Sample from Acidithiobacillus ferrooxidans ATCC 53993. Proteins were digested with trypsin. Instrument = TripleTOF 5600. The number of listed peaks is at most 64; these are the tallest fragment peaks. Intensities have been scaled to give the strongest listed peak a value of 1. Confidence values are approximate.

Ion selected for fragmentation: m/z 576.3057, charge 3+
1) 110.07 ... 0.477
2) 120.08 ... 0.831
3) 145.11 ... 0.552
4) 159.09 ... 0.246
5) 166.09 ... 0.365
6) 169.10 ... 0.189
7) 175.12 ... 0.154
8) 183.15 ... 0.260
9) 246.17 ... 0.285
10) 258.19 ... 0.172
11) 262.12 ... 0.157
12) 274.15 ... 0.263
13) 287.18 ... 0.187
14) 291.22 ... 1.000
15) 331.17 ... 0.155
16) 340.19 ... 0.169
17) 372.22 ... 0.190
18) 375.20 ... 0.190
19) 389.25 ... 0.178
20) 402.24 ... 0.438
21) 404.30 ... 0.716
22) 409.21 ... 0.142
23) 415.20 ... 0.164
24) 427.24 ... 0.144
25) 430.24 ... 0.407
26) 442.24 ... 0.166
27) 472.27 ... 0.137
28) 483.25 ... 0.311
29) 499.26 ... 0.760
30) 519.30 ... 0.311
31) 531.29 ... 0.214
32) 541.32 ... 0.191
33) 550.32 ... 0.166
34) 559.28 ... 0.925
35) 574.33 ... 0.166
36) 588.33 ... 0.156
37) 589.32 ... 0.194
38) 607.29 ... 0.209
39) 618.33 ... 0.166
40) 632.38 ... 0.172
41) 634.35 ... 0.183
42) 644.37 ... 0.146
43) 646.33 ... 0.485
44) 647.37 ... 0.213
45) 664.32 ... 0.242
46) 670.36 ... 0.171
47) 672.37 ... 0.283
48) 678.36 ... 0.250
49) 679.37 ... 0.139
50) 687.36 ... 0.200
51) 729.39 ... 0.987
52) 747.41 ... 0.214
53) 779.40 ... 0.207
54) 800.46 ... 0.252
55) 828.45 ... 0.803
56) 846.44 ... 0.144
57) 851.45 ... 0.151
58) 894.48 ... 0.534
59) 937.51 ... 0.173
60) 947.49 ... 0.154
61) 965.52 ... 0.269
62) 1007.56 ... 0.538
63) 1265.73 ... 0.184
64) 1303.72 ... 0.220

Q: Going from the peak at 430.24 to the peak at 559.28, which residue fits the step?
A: The peaks are 129.04 apart, matching glutamate (E) with residue mass 129.04.

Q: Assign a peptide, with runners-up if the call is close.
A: [+144.1021]-EGVEIGVHPIESAVF [99%]

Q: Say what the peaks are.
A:
immonium H	110.07
immonium F	120.08
y1	166.09
b1	274.15
b2	331.17
internal PIE	340.19
a3	402.24
b3	430.24
b8++	483.25
a4	531.29
b4	559.28
b10++	588.33
b5	672.37
b12-H2O++	687.36
b6	729.39
a7	800.46
b7	828.45
b8-H2O	947.49
b8	965.52
Probable second peptide in the scan: [+144.1021]-IFNLMTIR, charge 2, m/z 576.33; its peaks: y1 175.12, y3 389.25, b3 519.30, y6 747.41, y7 894.48